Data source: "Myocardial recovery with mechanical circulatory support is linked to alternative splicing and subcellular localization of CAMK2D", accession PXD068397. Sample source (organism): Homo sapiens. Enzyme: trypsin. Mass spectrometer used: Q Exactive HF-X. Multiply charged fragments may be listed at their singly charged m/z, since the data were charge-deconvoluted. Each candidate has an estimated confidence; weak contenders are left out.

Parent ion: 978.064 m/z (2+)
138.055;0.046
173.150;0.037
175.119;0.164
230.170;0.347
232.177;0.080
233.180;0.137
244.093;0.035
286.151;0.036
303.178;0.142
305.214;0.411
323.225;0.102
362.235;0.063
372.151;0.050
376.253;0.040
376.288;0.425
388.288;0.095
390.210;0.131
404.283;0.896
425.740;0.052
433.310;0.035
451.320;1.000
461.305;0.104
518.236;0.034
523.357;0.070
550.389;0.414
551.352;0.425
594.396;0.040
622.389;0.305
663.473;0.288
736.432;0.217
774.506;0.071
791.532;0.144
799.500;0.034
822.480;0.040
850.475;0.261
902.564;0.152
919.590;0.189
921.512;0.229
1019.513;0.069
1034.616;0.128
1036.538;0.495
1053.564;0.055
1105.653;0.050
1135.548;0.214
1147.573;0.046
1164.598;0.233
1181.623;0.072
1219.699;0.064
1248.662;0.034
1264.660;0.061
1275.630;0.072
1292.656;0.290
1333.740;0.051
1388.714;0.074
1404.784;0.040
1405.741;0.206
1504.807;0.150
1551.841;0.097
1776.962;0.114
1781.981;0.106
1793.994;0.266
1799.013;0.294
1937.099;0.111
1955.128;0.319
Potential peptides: {"(tmtpro)-VFANNADQQLVK(tmtpro)": "99%"}
PTMs: a TMTpro tag on the N-terminus and a TMTpro tag on K12 | Calculated monoisotopic mass: 1954.1133 Da | Matched intensity: 74% | Protein: PCI domain-containing protein 2 (PCID2, Q5JVF3) | Location: 117-128 | Species: Homo sapiens | Observed mass: 1954.113 Da
Ion assignments:
138.055;0.046 n/a
173.150;0.037 n/a
175.119;0.164 n/a
230.170;0.347 n/a
232.177;0.080 n/a
233.180;0.137 n/a
244.093;0.035 internal DQ
286.151;0.036 n/a
303.178;0.142 n/a
305.214;0.411 tag ion
323.225;0.102 n/a
362.235;0.063 n/a
372.151;0.050 internal DQQ
376.253;0.040 n/a
376.288;0.425 a1
388.288;0.095 n/a
390.210;0.131 n/a
404.283;0.896 b1
425.740;0.052 n/a
433.310;0.035 y1-H2O
451.320;1.000 y1
461.305;0.104 n/a
518.236;0.034 n/a
523.357;0.070 a2
550.389;0.414 y2
551.352;0.425 b2
594.396;0.040 a3
622.389;0.305 b3
663.473;0.288 y3
736.432;0.217 b4
774.506;0.071 y4-NH3
791.532;0.144 y4
799.500;0.034 n/a
822.480;0.040 a5
850.475;0.261 b5
902.564;0.152 y5-NH3
919.590;0.189 y5
921.512;0.229 b6
1019.513;0.069 b7-NH3
1034.616;0.128 y6
1036.538;0.495 b7
1053.564;0.055 n/a
1105.653;0.050 y7
1135.548;0.214 n/a
1147.573;0.046 b8-NH3
1164.598;0.233 b8
1181.623;0.072 n/a
1219.699;0.064 y8
1248.662;0.034 n/a
1264.660;0.061 a9
1275.630;0.072 b9-NH3
1292.656;0.290 b9
1333.740;0.051 y9
1388.714;0.074 b10-NH3
1404.784;0.040 y10
1405.741;0.206 b10
1504.807;0.150 b11
1551.841;0.097 y11
1776.962;0.114 n/a
1781.981;0.106 n/a
1793.994;0.266 n/a
1799.013;0.294 n/a
1937.099;0.111 n/a
1955.128;0.319 precursor